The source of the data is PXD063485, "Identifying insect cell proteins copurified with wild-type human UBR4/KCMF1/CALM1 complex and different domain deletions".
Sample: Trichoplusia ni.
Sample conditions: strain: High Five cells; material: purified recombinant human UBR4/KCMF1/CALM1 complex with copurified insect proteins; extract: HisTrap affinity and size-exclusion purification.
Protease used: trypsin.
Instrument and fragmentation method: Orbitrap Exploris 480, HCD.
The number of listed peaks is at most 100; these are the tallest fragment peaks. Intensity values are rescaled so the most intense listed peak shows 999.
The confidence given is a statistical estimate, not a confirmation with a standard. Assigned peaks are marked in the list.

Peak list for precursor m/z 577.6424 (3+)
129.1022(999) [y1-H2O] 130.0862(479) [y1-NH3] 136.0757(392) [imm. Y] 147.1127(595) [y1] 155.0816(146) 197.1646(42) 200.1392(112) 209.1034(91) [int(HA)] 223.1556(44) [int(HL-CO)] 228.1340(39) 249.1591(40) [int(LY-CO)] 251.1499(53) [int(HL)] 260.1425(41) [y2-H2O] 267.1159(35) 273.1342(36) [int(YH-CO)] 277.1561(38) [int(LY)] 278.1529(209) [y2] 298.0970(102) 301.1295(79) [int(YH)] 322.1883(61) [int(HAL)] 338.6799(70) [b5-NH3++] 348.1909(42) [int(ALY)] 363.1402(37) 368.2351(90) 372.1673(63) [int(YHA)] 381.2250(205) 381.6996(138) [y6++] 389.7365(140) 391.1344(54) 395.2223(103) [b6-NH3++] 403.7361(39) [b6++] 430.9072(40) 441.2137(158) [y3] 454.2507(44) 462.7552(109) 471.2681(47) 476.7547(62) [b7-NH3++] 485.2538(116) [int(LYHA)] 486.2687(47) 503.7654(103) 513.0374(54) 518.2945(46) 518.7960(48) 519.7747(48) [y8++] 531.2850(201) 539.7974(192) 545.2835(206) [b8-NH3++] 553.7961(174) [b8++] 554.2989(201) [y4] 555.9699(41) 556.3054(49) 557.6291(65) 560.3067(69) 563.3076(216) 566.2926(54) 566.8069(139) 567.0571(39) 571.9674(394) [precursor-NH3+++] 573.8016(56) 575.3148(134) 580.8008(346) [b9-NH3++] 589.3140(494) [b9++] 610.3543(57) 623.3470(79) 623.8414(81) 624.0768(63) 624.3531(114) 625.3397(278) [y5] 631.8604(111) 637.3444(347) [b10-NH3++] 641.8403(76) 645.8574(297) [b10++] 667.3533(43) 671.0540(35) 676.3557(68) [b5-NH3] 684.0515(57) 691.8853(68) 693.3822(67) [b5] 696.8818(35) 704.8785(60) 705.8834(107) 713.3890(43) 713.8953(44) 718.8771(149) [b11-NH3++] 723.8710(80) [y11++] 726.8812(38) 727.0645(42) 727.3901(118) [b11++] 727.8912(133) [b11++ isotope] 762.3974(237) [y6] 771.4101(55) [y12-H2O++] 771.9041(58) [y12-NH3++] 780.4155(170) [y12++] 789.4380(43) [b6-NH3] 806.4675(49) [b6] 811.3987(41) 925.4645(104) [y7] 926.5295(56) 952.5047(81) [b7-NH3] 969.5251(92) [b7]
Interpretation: [Carbamyl]-KIDRHLYHALYMK, 75% / K[Carbamyl]IDRHLYHALYMK, 10%
The peaks do not settle the modification site.